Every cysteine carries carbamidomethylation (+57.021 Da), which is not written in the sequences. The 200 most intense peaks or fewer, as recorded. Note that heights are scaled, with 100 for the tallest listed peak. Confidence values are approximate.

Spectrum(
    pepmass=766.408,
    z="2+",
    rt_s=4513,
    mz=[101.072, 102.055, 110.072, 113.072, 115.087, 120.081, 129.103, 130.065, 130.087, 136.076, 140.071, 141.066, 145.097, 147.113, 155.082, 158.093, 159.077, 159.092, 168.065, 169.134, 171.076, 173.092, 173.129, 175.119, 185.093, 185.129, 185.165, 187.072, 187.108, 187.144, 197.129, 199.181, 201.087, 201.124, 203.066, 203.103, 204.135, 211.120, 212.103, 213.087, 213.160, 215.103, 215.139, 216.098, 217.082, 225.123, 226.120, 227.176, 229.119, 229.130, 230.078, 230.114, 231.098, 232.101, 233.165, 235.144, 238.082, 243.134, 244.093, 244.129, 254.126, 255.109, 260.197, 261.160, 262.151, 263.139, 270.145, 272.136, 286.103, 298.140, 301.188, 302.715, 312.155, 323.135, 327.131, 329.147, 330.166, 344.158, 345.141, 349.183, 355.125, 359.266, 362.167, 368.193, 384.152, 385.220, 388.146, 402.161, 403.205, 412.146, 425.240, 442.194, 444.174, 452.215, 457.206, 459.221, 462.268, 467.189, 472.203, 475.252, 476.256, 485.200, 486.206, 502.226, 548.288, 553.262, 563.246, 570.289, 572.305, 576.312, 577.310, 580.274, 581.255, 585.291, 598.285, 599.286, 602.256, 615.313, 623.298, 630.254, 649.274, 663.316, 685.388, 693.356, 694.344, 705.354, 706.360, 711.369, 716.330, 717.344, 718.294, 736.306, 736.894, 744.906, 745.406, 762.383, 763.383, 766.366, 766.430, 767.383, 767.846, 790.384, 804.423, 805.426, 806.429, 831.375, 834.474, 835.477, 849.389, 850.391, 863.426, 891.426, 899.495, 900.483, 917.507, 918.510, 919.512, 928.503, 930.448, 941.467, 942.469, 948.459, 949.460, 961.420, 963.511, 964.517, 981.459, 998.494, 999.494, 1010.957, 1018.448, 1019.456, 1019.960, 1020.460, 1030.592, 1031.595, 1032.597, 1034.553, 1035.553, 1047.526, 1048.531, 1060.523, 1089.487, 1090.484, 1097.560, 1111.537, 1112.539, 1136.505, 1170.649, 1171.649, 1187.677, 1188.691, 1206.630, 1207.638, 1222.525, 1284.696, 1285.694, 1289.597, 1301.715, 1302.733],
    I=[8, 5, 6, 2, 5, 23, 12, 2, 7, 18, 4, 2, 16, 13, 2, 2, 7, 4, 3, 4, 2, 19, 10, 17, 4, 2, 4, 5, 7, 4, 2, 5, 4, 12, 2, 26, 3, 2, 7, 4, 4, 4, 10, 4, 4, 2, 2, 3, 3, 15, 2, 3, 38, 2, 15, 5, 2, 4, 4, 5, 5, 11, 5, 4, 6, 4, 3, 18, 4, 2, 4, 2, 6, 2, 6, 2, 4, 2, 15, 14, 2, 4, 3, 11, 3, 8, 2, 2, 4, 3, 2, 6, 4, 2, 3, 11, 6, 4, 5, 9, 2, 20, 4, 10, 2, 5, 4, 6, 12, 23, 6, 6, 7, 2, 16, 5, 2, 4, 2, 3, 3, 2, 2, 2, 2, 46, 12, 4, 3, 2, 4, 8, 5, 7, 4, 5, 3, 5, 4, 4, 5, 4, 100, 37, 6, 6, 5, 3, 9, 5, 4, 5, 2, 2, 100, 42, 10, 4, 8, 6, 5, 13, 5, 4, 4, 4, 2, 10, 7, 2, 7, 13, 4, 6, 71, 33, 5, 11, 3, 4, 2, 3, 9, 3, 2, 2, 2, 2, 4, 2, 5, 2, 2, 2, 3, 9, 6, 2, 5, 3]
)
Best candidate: TENR(+0.98)LIVENLSSR - 0.99
Mods: citrullination on R4
Formula: C63H110N20O24
Matched intensity: 53%
Protein match: Serine/arginine-rich splicing factor 5 (SRSF5, Q13243)
Location: 106-118
Taxon: Homo sapiens
Neutral mass: 1530.801 Da
Order not fixed by the main ion series: T1-E2
Assignments:
m/z 917.507: y8
m/z 804.423: y7
m/z 1030.592: y9
m/z 705.354: y6
m/z 918.510: y8 M+1
m/z 231.098: b2
m/z 805.426: y7 M+1
m/z 1031.595: y9 M+1
m/z 203.103: a2
m/z 576.312: y5
m/z 485.200: b4-NH3
m/z 272.136: internal NR(+0.98)
m/z 175.119: y1
m/z 598.285: b5-NH3
m/z 345.141: b3
m/z 349.183: y3
m/z 706.360: y6 M+1
m/z 201.124: internal LS
m/z 502.226: b4
m/z 173.129: internal LS-CO
m/z 919.512: y8 M+2
m/z 1284.696: y11-NH3
m/z 385.220: internal NR(+0.98)L
m/z 262.151: y2
m/z 1285.694: y11-NH3 M+1
m/z 806.429: y7 M+2
m/z 462.268: y4
m/z 327.131: b3-H2O
m/z 577.310: y5 M+1
m/z 1032.597: y9 M+2
m/z 1301.715: y11
m/z 1187.677: y10
m/z 102.055: immonium E
m/z 199.181: internal LI-CO
m/z 599.286: b5-NH3 M+1
m/z 1170.649: y10-NH3
m/z 244.093: internal EN
m/z 615.313: b5
m/z 213.087: b2-H2O
m/z 213.160: internal IV
m/z 486.206: b4-NH3 M+1
m/z 711.369: b6-NH3
m/z 185.165: internal IV-CO
m/z 216.098: internal EN-CO
m/z 227.176: internal LI
m/z 229.119: internal VE
m/z 900.483: y8-NH3
m/z 232.101: b2 M+1
m/z 899.495: y8-H2O
m/z 158.093: y1-NH3
m/z 1188.691: y10 M+1
m/z 1171.649: y10-NH3 M+1

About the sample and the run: Sampled organism(s): Homo sapiens. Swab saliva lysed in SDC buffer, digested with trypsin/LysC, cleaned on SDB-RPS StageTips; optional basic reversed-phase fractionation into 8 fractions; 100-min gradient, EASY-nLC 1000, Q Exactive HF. Experimental condition: material: saliva; clinical group: healthy; fraction: 3. The peptides come from proteins digested with trypsin. Fragmentation mode: HCD.